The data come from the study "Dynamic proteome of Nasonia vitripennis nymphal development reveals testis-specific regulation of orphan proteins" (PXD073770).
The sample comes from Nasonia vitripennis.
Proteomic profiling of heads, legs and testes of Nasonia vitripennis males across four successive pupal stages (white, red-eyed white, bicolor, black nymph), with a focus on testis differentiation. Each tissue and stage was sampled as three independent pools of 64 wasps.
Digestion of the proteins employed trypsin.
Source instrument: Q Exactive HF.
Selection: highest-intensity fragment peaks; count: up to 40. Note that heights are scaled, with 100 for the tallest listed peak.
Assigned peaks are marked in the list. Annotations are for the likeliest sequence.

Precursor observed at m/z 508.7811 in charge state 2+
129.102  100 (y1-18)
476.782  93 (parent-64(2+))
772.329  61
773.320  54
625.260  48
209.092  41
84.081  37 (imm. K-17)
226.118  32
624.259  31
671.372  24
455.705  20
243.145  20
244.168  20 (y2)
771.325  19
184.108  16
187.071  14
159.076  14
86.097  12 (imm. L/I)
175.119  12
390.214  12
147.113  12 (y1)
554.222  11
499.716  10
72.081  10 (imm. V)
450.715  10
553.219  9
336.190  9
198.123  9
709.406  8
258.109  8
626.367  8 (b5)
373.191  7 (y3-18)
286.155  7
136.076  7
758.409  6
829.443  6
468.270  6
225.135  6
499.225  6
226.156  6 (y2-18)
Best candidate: RVELQM[Oxidation]PK
ID confidence: 0.90
Chemical formula: C43H77N13O13S
Precursor mass error: -0.8 ppm
Share of listed intensity explained: 36%
Cleavages seen: 3 of 7
Protein match: Serpin domain-containing protein (A0A7M7QHV4)
Position in protein: 2135-2142
Organism: Nasonia vitripennis
Neutral mass: 1015.548 Da
Order taken from the database: R1-Q5
Probable co-eluting peptide: NKFAMC[Carbamidomethyl]SR [z=2] - 175.119 y1 | 243.145 b2 | 390.214 b3 | 553.219 y4 | 624.259 y5 | 771.325 y6